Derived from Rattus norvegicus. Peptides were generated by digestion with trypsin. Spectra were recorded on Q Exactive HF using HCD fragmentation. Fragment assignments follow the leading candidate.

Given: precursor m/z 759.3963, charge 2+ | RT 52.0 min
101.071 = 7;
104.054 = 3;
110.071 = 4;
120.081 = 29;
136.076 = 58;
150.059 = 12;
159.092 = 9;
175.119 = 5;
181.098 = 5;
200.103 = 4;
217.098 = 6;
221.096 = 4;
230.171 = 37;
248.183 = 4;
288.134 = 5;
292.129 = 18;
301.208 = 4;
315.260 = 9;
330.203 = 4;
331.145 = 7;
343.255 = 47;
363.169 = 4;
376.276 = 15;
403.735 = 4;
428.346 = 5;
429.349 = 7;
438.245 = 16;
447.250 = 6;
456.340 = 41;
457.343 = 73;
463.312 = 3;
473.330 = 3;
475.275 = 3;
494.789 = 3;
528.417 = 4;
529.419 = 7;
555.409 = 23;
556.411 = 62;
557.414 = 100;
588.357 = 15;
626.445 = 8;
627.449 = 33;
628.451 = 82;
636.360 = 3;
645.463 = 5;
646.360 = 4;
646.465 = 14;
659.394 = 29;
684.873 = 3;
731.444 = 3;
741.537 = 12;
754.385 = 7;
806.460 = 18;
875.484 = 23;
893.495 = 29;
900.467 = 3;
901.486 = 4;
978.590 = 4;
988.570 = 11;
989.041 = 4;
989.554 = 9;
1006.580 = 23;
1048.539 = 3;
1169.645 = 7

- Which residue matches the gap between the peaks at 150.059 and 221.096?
  gap=71.037; residue=alanine (A); residue mass=71.037

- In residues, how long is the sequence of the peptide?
  12 residues long.

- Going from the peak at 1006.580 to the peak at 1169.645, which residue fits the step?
  The gap comes to 163.065. The residue that fits is tyrosine (Y), residue mass 163.063.

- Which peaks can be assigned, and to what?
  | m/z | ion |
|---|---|
| 150.059 | y1 +M |
| 221.096 | y2 +A |
| 475.275 | b3 +[+229.1629]-STG |
| 588.357 | b4 +L |
| 659.394 | b5 +A |
| 806.460 | b6 +F |
| 893.495 | b7 +S |
| 1006.580 | b8 +L |
| 1169.645 | b9 +Y |
| 331.145 | y3-H2O |
| 875.484 | b7-H2O |
| 988.570 | b8-H2O |
| 978.590 | a8 |
| 363.169 | YQA internal |
| 101.071 | imm. Q |
| 104.054 | imm. M |
| 120.081 | imm. F |
| 136.076 | imm. Y |
| 230.171 | intact tag |

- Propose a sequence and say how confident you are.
  [+229.1629]-STGLAFSLYQAM (0.99)

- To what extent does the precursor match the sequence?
  The calculated m/z comes out at 759.3972, for an error of -1.2 ppm.

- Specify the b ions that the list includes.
  b3, b4, b5, b6, b7, b8 and b9.

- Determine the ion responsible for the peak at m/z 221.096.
  The peak at m/z 221.096 is assigned to y2, which represents the last 2 residues (AM), charge 1+.

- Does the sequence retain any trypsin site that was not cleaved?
  There are none.